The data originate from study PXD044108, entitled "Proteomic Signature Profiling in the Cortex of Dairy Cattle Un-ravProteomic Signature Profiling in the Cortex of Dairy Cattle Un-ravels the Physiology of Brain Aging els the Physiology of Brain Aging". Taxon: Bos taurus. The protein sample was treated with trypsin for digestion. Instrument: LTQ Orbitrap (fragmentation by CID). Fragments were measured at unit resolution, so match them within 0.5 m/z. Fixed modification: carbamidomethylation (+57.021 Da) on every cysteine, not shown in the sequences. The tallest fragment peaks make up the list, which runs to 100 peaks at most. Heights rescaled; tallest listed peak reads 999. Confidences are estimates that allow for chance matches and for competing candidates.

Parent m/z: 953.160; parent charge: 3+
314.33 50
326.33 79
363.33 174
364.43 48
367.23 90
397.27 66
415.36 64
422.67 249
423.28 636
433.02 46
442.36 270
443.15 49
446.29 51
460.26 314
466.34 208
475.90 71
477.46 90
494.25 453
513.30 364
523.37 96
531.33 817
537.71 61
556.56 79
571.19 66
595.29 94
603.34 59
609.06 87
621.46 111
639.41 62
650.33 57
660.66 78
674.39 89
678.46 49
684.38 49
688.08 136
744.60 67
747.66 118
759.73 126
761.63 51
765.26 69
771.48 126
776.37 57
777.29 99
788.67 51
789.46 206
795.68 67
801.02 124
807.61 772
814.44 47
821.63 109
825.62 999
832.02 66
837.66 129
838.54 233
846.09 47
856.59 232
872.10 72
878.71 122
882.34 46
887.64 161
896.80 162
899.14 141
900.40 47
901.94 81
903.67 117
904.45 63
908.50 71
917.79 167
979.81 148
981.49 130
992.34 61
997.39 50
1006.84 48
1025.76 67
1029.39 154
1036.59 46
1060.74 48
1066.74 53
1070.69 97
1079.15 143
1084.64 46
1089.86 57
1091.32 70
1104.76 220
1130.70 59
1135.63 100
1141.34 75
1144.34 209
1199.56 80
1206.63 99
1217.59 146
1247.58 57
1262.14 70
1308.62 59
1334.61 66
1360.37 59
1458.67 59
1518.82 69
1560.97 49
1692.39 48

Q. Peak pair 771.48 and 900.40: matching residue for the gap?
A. Measured gap 128.92 versus residue mass 129.04: a match to glutamate (E).

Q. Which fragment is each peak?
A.
326.33 b3-H2O
363.33 y3
364.43 y3 13C
442.36 y4-H2O
460.26 y4
477.46 y9²⁺
513.30 y5-H2O
531.33 y5
771.48 b7
856.59 y8
887.64 b16-H2O²⁺
896.80 b16²⁺
900.40 b8
979.81 y18²⁺
1066.74 y10
1104.76 b10
1144.34 y21²⁺
1217.59 b11

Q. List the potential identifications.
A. ETLVQSLEGFLDCSLVLPPLDAPSEK - almost certain, 99%

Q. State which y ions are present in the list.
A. y3, y4, y5, y8, y9, y10, y18 and y21.

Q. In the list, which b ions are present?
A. b7, b8, b10, b11 and b16.

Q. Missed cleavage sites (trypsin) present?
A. It has none.

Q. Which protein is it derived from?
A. Anion exchange protein (SLC4A1, Q9XSW5), residues 319 to 344; the same sequence is also encoded elsewhere (other genes: 1).